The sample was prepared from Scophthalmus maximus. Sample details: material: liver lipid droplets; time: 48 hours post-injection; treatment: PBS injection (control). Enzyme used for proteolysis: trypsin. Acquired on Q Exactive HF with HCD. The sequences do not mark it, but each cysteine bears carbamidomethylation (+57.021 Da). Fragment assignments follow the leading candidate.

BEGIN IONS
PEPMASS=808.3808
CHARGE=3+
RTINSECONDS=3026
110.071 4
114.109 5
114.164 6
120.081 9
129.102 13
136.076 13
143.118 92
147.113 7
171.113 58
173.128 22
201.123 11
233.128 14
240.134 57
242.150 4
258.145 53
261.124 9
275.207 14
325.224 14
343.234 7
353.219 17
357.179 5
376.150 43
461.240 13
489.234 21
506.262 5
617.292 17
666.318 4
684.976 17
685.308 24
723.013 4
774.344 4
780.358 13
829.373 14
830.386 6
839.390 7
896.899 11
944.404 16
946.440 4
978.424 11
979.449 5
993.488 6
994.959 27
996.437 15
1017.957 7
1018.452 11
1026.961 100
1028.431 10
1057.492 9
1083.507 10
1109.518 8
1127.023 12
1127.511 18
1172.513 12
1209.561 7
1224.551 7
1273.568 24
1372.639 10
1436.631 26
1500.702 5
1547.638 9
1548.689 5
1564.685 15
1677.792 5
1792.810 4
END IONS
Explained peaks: 129.102 (y1-18) | 136.076 (Imm-Y) | 143.118 (a2) | 147.113 (y1) | 171.113 (b2) | 173.128 (internal-SL-28) | 201.123 (internal-SL) | 233.128 (internal-PY-28) | 240.134 (b3-18) | 242.150 (internal-IQ) | 258.145 (b3) | 261.124 (internal-PY) | 275.207 (y2) | 353.219 (b4-18) | 357.179 (internal-DIQ) | 376.150 (internal-PYD) | 461.240 (internal-SLPY) | 489.234 (internal-LPYD) | 506.262 (internal-IQYT) | 617.292 (internal-PYDIQ) | 666.318 (y5) | 774.344 (y12-17(2+)) | 780.358 (internal-PYDIQY) | 829.373 (y6) | 830.386 (y13-18(2+)) | 839.390 (y13(2+)) | 896.899 (y14(2+)) | 944.404 (y7) | 946.440 (y15-64(2+)) | 978.424 (y15(2+)) | 993.488 (y8-64) | 994.959 (y16-64(2+)) | 1017.957 (y16-18(2+)) | 1018.452 (y16-17(2+)) | 1026.961 (y16(2+)) | 1057.492 (y8) | 1083.507 (y17(2+)) | 1127.023 (y18(2+)) | 1172.513 (y9) | 1209.561 (y10-64) | 1273.568 (y10) | 1436.631 (y11) | 1547.638 (y12-17) | 1564.685 (y12) | 1677.792 (y13) | 1792.810 (y14)
Candidate sequences:
1. AVSLPYDIQYTDIDYM[Oxidation]EDKK - 0.99
Mods: oxidation on M16; Theoretical neutral mass: 2422.1250 Da; Intensity explained: 83%; Backbone bonds with an ion: 16 of 19; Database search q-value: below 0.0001; Order taken from the database: A1-V2, M16-D18